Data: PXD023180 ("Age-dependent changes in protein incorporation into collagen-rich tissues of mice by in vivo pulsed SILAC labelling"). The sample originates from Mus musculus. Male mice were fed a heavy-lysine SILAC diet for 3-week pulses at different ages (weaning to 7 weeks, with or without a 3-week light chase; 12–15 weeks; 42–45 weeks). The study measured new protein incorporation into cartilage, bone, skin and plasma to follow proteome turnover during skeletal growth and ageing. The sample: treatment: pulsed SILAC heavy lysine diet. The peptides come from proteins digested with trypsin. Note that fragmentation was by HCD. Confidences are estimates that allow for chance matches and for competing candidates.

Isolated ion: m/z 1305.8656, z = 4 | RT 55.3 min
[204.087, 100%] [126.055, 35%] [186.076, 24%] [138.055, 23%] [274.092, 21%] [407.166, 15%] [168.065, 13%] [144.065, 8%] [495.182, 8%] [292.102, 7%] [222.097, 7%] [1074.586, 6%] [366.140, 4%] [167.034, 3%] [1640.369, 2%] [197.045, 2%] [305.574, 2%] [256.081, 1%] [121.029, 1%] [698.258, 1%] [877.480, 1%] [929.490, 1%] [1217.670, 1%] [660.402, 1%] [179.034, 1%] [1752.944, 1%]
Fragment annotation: nothing assigned
Peptide: unknown
Precursor neutral mass: 5219.433 Da